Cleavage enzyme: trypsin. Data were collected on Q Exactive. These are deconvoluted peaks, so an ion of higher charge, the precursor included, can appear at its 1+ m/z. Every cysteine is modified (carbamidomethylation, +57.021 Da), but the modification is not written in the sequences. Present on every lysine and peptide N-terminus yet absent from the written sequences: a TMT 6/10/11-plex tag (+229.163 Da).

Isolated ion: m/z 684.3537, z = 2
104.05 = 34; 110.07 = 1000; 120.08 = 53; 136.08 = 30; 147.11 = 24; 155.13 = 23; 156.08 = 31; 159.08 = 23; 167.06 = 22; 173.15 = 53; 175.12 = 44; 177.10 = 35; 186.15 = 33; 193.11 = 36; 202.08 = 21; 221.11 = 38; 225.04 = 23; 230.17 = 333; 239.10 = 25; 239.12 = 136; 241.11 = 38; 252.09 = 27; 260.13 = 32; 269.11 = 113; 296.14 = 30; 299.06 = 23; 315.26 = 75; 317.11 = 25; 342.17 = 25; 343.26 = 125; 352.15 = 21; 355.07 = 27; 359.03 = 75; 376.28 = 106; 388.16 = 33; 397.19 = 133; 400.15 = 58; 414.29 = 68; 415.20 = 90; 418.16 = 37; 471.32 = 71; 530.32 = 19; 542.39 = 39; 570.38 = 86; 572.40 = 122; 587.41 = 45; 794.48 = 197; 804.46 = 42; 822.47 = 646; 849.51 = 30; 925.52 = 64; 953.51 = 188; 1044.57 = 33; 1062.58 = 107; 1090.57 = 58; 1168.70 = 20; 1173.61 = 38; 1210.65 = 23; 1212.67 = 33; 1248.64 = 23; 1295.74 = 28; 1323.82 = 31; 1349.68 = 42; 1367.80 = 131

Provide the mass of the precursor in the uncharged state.
The value is 1366.693 Da, the product of (m/z − 1.00728) and 2.

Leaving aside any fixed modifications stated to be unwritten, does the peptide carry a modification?
None to report.

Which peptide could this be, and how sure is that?
- LAGVDHMHTGT, probability 0.99

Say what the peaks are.
imm(H): 110.07
b6: 822.47
intact tag: 230.17
a6: 794.48
b7: 953.51
internal HT: 239.12
y4-H2O: 397.19
b1: 343.26
internal HM: 269.11
a8: 1062.58
y4: 415.20
b4: 570.38
a1: 315.26
b3: 471.32
b2: 414.29
a7: 925.52
b8: 1090.57
b6-H2O: 804.46
a4: 542.39
internal HT-H2O: 221.11
b9-H2O: 1173.61
internal HM-CO: 241.11
imm(M): 104.05
y3-H2O: 260.13
internal HTG: 296.14
b10: 1248.64
y2-H2O: 159.08

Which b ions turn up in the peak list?
b1, b2, b3, b4, b6, b7, b8 and b10.